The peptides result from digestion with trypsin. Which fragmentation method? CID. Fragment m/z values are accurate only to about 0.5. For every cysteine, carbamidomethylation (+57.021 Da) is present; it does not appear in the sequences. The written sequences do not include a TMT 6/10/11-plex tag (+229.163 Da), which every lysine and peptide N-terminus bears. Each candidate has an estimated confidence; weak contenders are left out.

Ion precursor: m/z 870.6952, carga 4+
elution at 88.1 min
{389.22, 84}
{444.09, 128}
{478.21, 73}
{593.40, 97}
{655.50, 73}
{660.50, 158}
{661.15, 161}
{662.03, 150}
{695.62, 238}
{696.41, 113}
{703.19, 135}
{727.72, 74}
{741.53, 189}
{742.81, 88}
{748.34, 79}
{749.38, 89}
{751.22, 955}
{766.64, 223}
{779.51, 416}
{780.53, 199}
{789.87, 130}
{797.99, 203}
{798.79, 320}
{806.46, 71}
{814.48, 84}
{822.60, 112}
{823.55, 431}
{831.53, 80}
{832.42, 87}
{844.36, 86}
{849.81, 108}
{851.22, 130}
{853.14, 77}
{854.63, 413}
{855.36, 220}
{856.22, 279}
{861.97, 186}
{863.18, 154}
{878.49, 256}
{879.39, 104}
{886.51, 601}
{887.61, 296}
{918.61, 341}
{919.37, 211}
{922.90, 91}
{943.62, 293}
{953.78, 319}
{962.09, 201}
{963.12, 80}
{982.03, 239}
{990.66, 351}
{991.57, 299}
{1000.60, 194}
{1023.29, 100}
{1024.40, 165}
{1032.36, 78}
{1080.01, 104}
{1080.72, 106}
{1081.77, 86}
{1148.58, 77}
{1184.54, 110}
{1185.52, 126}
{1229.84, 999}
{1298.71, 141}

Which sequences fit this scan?
RGEIEELQHCLLQSGPPPADHPEAAETLR (99%)

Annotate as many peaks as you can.
  389.22 y3
  660.50 y6
  741.53 b10++
  751.22 y14++
  779.51 y15++
  797.99 b11++
  814.48 b5
  854.63 b12++
  886.51 y8
  887.61 y8 isotope
  918.61 b13++
  943.62 y18++ or b6
  962.09 b14++
  990.66 b15++
  1032.36 y28+++
  1080.01 y20++
  1148.58 y21++
  1184.54 b8

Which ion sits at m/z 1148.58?
m/z 1148.58 corresponds to y21++, i.e. the last 21 residues (HCLLQSGPPPADHPEAAETLR), charge 2+.

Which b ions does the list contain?
b5, b8, b10, b11, b12, b13, b14 and b15.